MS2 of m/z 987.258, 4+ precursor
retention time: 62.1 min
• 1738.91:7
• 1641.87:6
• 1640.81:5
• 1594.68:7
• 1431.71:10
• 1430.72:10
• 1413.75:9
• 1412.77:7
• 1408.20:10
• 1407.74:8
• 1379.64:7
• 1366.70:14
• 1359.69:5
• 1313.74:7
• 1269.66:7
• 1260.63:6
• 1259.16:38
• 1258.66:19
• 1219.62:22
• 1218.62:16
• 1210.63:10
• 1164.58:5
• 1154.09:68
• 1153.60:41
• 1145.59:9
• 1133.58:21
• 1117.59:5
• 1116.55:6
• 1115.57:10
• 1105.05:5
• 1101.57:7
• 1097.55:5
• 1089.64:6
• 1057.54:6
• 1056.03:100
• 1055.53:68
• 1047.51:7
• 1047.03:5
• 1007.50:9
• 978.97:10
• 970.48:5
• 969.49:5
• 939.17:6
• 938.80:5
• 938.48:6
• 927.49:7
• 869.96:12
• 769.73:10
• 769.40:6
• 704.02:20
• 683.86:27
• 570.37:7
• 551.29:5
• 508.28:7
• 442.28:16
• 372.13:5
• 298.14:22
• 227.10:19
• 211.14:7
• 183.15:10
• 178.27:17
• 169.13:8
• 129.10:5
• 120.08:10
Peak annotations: 442.28 -> y4, 570.37 -> y5, 1089.64 -> y10, 1313.74 -> y12, 1641.87 -> y15, 1738.91 -> y16, 869.96 -> y16++, 1055.53 -> y19++, 704.02 -> y19+++, 1105.05 -> y20++, 1153.60 -> y21++, 769.40 -> y21+++, 1258.66 -> y23++, 938.48 -> y26+++, 1116.55 -> y31+++, 1133.58 -> b10, 1359.69 -> b12, 1430.72 -> b13, 1047.03 -> y19-NH3++, 969.49 -> b9-NH3, 1115.57 -> b10-H2O, 298.14 -> internal PEA, 372.13 -> internal PC(+57.02)N, 508.28 -> internal PEAPL, 120.08 -> imm. F, 769.73 -> y21+++ isotope, 1056.03 -> y19++ isotope, 1259.16 -> y23++ isotope, 1431.71 -> b13 isotope
Top hit: ELEKVTGTQFPEAPLPVPC(+57.02)NPNDVSHGYVTVKPGIR, probability 90%
Molecular formula: C176H277N47O54S | Theoretical neutral mass: 3945.0095 Da | Share of listed intensity explained: 56% | Bond coverage: 13 of 35 | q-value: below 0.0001 | Source protein: Bifunctional epoxide hydrolase 2 (Ephx2, P34914) | Residues: 212-247 | Species: Mus musculus

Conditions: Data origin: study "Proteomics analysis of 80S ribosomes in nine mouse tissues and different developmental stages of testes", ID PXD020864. The sample material stems from Mus musculus. Conditions of this sample: material: kidney; time: adult; extract: 80S ribosome (monosome) proteins. Cleavage enzyme: trypsin. Data were collected with HCD fragmentation on Orbitrap Fusion Lumos.